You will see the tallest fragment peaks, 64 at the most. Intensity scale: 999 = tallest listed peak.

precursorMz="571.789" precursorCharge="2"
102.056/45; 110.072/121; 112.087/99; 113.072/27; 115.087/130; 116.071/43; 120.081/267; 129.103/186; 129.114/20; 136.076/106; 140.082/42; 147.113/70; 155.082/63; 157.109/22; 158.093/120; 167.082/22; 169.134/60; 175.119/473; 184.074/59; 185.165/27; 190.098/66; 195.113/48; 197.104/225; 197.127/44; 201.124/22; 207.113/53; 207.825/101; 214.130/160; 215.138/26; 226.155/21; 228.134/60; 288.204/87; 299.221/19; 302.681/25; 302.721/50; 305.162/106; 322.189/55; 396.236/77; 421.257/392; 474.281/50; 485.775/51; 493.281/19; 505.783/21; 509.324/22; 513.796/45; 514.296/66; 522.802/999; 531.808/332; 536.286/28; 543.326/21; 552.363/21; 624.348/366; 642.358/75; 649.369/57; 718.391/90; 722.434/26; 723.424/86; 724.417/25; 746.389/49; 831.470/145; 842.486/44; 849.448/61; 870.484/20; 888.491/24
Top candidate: GRLS[Phospho]LDVFR
Reliability: 99%
Modified residues: phosphorylation on S4; Explained intensity: 60%; Backbone bonds with an ion: 6 of 8; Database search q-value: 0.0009; Source protein: HCP-like protein (NCU03054, Q7SCK7); Location: 236-244; Neutral mass: 1141.563 Da
Interpreted peaks: 112.087 -> Imm-R-NH3 | 120.081 -> Imm-F | 129.114 -> Imm-R | 157.109 -> y1-H2O+ | 158.093 -> y1-NH3+ | 175.119 -> y1+ | 197.104 -> b2-NH3+ | 214.130 -> b2+ | 299.221 -> a3+ | 305.162 -> y2-NH3+ | 322.189 -> y2+ | 396.236 -> b4-H3PO4+ | 421.257 -> y3+ | 509.324 -> b5-H3PO4+ | 522.802 -> prec-H3PO4++ | 536.286 -> y4+ | 624.348 -> b6-H3PO4+ | 649.369 -> y5+ | 718.391 -> y6-H3PO4+ | 723.424 -> b7-H3PO4+ | 831.470 -> y7-H3PO4+ | 870.484 -> b8-H3PO4+

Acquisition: Material from Neurospora crassa was analysed. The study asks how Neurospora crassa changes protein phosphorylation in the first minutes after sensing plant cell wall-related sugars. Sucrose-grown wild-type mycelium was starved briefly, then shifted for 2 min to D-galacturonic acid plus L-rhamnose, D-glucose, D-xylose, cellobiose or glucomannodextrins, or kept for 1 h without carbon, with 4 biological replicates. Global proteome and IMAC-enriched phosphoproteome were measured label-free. Sample details: strain: FGSC 2489; genotype: wild type; medium: Vogel's salts, pre-grown on 2% sucrose; treatment: glucomannodextrins; dose: 2 mM; time: 2 minute; extract: IMAC phosphopeptide enrichment. Digestion of the proteins employed trypsin. The mass spectrometer used for acquisition was Q Exactive.